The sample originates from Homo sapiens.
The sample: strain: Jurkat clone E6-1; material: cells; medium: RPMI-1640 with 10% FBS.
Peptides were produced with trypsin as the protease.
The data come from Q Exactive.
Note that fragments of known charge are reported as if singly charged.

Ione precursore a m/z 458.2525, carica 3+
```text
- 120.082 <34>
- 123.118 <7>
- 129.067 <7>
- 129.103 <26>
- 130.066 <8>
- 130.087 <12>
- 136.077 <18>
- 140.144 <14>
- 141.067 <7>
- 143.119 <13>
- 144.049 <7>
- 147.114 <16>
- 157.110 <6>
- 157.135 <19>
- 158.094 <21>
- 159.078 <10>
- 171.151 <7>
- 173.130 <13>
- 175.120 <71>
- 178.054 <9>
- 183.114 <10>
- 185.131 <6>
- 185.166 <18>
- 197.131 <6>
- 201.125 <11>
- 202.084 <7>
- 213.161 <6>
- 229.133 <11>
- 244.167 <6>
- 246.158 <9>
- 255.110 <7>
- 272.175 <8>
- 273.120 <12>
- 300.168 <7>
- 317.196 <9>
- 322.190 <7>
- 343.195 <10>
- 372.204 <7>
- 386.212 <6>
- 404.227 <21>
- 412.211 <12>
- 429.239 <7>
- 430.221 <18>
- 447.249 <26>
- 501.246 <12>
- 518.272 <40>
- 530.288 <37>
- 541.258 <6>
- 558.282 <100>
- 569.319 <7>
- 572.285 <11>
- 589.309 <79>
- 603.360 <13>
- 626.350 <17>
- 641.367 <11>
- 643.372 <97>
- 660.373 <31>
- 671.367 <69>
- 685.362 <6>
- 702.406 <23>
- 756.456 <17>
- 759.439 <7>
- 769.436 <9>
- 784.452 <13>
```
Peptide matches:
- RWSQLLANSAAR (prob. 0.99)
Formula: C59H97N21O17
Theoretical neutral mass: 1371.7371 Da
Backbone bonds with an ion: 9 of 11
Measured neutral mass: 1371.736 Da
Order taken from the database: R1-S3
Peaks accounted for: y1 = 175.120, y2 = 246.158, y3 = 317.196, y4 = 404.227, y5 = 518.272, y6 = 589.309, b3 = 430.221, b4 = 558.282, b5 = 671.367, b6 = 784.452, y1-H2O = 157.110, y1-NH3 = 158.094, y2-NH3 = 229.133, y3-NH3 = 300.168, y5-NH3 = 501.246, y6-NH3 = 572.285, y7-NH3 = 685.362, b3-H2O = 412.211, b4-NH3 = 541.258, a4 = 530.288, a5 = 643.372, a6 = 756.456, int(SA-H2O) = 141.067, int(LA-CO) = 157.135, int(SA) = 159.078, int(LA) = 185.131, int(NS) = 202.084, int(ANS-H2O) = 255.110, int(ANS) = 273.120